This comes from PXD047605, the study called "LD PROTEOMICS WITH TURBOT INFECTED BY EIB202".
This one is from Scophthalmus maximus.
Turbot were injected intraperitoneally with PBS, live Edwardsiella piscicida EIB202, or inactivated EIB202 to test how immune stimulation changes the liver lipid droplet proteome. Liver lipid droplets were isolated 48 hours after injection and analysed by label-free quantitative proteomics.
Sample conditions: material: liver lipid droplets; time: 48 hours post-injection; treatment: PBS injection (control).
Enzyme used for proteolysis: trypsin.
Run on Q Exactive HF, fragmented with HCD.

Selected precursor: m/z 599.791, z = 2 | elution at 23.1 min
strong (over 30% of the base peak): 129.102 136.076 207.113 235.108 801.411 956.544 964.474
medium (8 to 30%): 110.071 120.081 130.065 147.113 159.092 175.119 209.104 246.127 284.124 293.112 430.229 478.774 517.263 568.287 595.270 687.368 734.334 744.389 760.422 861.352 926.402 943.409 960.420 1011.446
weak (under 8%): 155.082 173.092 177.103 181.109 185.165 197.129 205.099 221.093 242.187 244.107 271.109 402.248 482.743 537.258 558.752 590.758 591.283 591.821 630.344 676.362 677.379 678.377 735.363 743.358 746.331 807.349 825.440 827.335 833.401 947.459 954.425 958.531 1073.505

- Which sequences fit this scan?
  SFYGGGLSPADK
Posterior probability: 99%

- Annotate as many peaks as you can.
  - 120.081: imm. F
- 129.102: y1-H2O
- 136.076: imm. Y
- 147.113: y1
- 207.113: a2
- 221.093: internal-YG
- 235.108: b2
- 284.124: internal-PAD
- 430.229: y4
- 482.743: y10 2+
- 517.263: y5
- 591.283: precursor-NH3 2+
- 630.344: y6
- 687.368: y7
- 744.389: y8
- 801.411: y9
- 964.474: y10

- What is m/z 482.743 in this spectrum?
  m/z: 482.743 | Ion: y10 2+ | Description: the last 10 residues (YGGGLSPADK), charge 2+

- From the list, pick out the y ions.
  y1, y4, y5, y6, y7, y8, y9 and y10.